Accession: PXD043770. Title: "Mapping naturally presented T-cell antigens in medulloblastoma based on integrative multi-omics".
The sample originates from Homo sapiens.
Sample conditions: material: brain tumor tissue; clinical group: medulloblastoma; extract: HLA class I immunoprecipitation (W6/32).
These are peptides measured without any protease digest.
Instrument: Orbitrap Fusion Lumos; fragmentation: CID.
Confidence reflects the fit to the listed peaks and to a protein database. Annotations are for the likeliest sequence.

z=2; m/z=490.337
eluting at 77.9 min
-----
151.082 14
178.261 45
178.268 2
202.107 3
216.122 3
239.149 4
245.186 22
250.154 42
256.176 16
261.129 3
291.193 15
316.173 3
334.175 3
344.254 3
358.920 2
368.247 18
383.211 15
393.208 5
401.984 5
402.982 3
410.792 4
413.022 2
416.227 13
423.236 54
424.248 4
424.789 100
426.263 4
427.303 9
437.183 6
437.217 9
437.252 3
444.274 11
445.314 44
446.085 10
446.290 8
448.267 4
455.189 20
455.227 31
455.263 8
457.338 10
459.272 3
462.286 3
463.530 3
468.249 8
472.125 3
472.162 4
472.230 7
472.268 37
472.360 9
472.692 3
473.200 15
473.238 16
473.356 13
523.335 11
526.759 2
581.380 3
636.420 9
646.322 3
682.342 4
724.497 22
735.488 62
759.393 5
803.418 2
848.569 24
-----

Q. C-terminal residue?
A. Leucine or isoleucine, L/I.

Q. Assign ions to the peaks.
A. b8^2 (424.789), b7 (735.488), b8 (848.569), y2 (245.186), y7 (724.497), b7^2 (368.247), b2 (256.176), b5 (523.335), y4 (457.338), b6 (636.420), b2-NH3 (239.149), y3 (344.254)

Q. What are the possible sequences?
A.
  VRPGILVLI (0.99)

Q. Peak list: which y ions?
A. y2, y3, y4 and y7.

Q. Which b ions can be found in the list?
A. b2, b5, b6, b7 and b8.

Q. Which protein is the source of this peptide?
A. Ubiquitin-related modifier 1 (URM1, Q9BTM9), residues 63 to 71.